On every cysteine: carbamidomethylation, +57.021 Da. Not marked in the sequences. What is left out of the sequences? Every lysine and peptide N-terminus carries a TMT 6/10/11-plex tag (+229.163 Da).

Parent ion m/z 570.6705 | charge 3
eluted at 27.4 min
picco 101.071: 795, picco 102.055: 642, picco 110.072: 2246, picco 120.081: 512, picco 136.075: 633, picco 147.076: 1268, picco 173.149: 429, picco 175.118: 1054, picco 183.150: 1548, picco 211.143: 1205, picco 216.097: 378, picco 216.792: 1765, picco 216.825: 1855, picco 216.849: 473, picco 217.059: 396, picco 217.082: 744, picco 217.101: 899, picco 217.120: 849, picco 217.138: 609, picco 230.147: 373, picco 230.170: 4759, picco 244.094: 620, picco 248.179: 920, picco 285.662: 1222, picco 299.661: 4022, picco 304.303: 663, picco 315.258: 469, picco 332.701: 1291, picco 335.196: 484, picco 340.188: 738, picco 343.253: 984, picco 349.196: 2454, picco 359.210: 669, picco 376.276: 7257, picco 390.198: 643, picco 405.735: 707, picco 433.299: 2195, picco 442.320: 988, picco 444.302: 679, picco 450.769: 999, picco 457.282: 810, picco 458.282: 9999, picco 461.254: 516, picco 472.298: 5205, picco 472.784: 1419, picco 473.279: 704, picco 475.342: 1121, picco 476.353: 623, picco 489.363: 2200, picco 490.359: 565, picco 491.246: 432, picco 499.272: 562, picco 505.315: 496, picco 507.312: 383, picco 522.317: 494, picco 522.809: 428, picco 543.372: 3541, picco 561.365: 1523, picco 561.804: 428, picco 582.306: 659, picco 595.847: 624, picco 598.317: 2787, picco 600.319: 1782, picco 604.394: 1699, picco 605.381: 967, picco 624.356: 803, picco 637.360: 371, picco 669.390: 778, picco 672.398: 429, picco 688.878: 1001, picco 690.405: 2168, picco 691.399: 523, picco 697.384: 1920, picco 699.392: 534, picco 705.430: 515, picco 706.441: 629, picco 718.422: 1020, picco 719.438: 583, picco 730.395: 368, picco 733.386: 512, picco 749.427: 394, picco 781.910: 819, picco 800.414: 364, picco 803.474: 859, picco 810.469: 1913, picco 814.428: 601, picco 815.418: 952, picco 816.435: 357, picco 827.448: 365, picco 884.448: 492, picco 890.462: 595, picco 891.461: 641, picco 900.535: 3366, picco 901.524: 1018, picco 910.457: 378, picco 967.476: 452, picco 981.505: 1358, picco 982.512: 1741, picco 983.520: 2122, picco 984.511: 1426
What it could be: {"SGSHVLPLEQGK": "very high, 99%"}
Mods: only the fixed ones
Chemical formula: C70[13C]8H130N18[15N]2O22
Bond coverage: 9 of 11
Termini: one end was not made by the enzyme
Fragment assignments: y1 = 376.276 | y2 = 433.299 | y3 = 561.365 | y4 = 690.405 | y5 = 803.474 | y6 = 900.535 | y6^2 = 450.769 | y7^2 = 507.312 | b3 = 461.254 | b4 = 598.317 | b4^2 = 299.661 | b5 = 697.384 | b5^2 = 349.196 | b6 = 810.469 | b6^2 = 405.735 | y4-H2O = 672.398 | y11-NH3^2 = 688.878 | b5-H2O^2 = 340.188 | a5 = 669.390 | imm Q = 101.071 | imm E = 102.055 | imm H = 110.072 | intact tag = 230.170

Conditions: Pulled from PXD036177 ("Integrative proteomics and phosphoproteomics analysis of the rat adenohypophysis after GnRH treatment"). Sample from Rattus norvegicus. The sample: material: adenohypophysis; multiplexed conditions: negative control and GnRH (gonadorelin) treated. Protease: trypsin. For these measurements the instrument was Q Exactive HF and fragmentation was done by HCD.